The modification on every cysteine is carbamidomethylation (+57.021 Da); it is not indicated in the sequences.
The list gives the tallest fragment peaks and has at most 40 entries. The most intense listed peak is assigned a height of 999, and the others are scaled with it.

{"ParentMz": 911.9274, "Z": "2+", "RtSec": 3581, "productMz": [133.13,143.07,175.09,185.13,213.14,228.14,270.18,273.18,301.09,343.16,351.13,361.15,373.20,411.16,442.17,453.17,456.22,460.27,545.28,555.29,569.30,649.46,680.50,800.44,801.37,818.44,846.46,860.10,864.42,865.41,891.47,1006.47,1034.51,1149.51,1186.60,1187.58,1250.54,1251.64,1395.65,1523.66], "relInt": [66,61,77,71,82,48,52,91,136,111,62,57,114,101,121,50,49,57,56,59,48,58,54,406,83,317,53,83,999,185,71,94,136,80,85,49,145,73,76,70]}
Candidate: LVCSITDGIPAQDM(+15.99)MR, 50%; alternatively LVCSITDGIPAQDMM(+15.99)R, 45%
Positional isomers that this scan does not fully resolve.
Source protein: Succinate--CoA ligase [ADP-forming] subunit alpha (mtkB, A0A1S1P988)
Taxon: Methylorubrum extorquens
Measured neutral mass: 1821.840 Da
Annotation (best match): 175.09 (y1); 185.13 (a2); 213.14 (b2); 373.20 (b3); 442.17 (b4-H2O); 453.17 (y3); 460.27 (b4); 545.28 (a5); 555.29 (b5-H2O); 818.44 (a8); 864.42 (y7); 865.41 (y7 isotope); 1034.51 (y9); 1149.51 (y10); 1250.54 (y11); 1251.64 (y11 isotope)

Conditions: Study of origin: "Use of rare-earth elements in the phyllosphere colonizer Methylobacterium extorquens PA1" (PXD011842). Material from Methylorubrum extorquens PA1 was analysed. Conditions of this sample: strain: PA1; material: bacterial cells. The digesting enzyme was trypsin. How were the spectra acquired? On Orbitrap Fusion, using HCD. Fragments were measured at unit resolution, so match them within 0.5 m/z.